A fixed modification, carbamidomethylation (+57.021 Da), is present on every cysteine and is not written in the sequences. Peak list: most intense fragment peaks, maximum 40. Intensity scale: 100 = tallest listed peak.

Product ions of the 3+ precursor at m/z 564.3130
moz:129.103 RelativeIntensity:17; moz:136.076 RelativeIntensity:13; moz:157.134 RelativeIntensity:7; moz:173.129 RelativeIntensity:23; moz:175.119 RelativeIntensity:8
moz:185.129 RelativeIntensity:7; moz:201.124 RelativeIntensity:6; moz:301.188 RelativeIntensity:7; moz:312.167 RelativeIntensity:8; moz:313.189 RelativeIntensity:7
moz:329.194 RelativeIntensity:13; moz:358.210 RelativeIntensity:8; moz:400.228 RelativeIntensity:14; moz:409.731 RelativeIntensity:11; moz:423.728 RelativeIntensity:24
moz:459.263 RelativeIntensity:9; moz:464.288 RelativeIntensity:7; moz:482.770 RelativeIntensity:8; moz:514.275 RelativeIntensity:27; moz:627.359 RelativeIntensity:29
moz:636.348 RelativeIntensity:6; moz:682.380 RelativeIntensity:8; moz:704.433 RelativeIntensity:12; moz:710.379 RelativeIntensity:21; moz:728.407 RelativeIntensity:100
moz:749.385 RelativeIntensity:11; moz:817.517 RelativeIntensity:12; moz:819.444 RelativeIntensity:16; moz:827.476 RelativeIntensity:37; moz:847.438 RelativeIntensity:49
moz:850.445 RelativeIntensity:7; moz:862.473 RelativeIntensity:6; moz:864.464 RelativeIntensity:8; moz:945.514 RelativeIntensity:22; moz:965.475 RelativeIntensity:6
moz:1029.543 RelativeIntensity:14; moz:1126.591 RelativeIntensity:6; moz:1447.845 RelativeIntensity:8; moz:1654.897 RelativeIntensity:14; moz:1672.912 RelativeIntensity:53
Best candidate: QDKELLHVTLNAPGR, probability 0.99
Mods: none | Mass error: +0.6 ppm | Intensity explained: 61% | Bond coverage: 9 of 14 | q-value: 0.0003 | Source protein: UDP-N-acetylmuramate--L-alanine ligase (murC, A0A7H8U970) | Position in protein: 277-291 | Protein's organism: Enterobacter cloacae | Measured neutral mass: 1689.917 Da
Annotation: 173.129 internal-VT-CO, 175.119 y1, 201.124 internal-VT, 312.167 y3-NH3, 329.194 y3, 400.228 y4, 423.728 b7-H2O(2+), 482.770 y9(2+), 514.275 y5, 627.359 y6, 710.379 b6-NH3, 728.407 y7, 827.476 y8, 847.438 b7-NH3, 864.464 b7, 945.514 b8-H2O, 1447.845 y13

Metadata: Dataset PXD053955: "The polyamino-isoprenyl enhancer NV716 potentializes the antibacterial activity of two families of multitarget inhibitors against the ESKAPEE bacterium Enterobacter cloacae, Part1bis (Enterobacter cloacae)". Source organism: Enterobacter cloacae. The digestion used trypsin. Measured on Q Exactive Plus. The peak lists were processed by MaxQuant, which moves fragments of known charge to their 1+ m/z.